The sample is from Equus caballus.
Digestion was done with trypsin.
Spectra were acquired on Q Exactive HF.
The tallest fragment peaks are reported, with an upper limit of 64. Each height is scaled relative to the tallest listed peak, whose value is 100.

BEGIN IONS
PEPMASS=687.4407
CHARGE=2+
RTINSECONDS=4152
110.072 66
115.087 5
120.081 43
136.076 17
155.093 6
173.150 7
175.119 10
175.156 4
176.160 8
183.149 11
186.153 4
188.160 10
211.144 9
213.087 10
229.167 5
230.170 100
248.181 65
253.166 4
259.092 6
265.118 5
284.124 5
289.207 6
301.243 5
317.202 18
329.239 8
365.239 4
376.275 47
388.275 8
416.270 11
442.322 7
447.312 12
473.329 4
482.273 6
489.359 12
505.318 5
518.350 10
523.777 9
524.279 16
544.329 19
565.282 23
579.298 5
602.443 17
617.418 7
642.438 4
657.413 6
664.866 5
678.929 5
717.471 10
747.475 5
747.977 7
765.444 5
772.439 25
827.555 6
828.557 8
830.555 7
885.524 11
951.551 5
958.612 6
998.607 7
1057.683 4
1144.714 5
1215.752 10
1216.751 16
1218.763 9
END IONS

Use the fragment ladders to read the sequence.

The precursor ion at m/z 687.4407 carries charge 2+, so its neutral mass is 1372.867 Da.

y series, read from the C-terminus, beginning at water plus a proton (19.018):
y1 376.275: +357.257 = K(+229.16)
y2 489.359: +113.084 = L/I
y3 602.443: +113.084 = L/I
y4 717.471: +115.028 = D
y5 830.555: +113.084 = L/I
y6 958.612: +128.057 = Q
y7 1057.683: +99.071 = V
Last y -> MH+ (whole peptide): 316.19 = S with the terminal +229.16

The b ions, taken from the N-terminus, build up from a proton (1.007):
b1 317.202: +316.195 = S with the terminal +229.16
b2 416.270: +99.068 = V
b3 544.329: +128.059 = Q
b4 657.413: +113.084 = L/I
b5 772.439: +115.026 = D
b6 885.524: +113.085 = L/I
b7 998.607: +113.083 = L/I
Gap between the last b ion and the whole peptide (MH+, less water): 357.26 = K(+229.16)

The matching peptide is (tmt)-SVQIDLLK(tmt); 1372.870 Da is its calculated mass. Telling L from I takes more than these masses.

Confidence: 99%
Peak assignments: intact tag (230.170); a1 (289.207); b1 (317.202); y1 (376.275); a2 (388.275); b2 (416.270); y2 (489.359); b3 (544.329); y3 (602.443); b4 (657.413); precursor-NH3++ (678.929); y4 (717.471); b5 (772.439); y5 (830.555); b6 (885.524); y6 (958.612); b7 (998.607); y7 (1057.683)
Apparently also in the isolation window: (tmt)-GYDLRPDAIPIVAAK(tmt) (3+, m/z 686.40): y2 (447.312); y3 (518.350); b3 (565.282); y4 (617.418); y6 (827.555)